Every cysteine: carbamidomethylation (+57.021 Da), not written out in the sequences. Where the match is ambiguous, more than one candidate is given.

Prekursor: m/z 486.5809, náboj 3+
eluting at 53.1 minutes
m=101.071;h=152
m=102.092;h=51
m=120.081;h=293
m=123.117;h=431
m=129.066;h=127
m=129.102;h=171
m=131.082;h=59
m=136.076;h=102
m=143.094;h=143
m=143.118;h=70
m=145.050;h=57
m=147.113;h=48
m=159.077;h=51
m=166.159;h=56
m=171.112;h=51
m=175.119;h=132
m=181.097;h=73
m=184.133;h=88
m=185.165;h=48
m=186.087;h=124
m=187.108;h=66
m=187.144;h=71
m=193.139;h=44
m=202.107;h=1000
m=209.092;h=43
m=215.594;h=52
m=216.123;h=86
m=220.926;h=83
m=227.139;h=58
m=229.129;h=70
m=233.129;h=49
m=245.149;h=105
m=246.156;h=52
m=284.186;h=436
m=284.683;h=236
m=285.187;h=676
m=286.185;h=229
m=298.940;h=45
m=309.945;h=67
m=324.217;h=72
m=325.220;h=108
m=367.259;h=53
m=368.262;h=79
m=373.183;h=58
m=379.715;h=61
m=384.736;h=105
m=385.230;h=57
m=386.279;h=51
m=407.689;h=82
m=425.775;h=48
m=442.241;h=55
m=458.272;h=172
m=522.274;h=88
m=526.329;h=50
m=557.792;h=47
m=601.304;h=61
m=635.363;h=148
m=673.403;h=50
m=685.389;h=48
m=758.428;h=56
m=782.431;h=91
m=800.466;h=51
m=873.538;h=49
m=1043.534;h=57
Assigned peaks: {"175.119": "y(1)", "635.363": "y(6)", "782.431": "y(7)", "1043.534": "y(10)", "522.274": "y(10)++", "557.792": "y(11)++", "601.304": "y(12)++", "129.066": "b(2)", "186.087": "b(3)", "286.185": "y(2)-NH3", "101.071": "a(2)", "120.081": "F immonium"}
Ranking:
* GAGASAGGFFGAFGKR 99%
Elemental formula: C66H96N20O18 | Bonds covered: 8 of 15 | Source protein: Mitochondrial import inner membrane translocase TIM14 homolog (Esi_0159_0032, D7FLD8) | Position in protein: 127-142 | Organism: Ectocarpus siliculosus | Neutral mass: 1456.721 Da | Stretches of unproven order: G1-A2, G7-F9, G11-K15

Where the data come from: The biological source of the sample is Ectocarpus siliculosus. Recorded for this sample: strain: Ec32; material: histones from isolated nuclei; extract: acid-extracted histones, SDS-PAGE gel band, protease digest. Protease: trypsin. Instrument and fragmentation method: Q Exactive HF-X, HCD.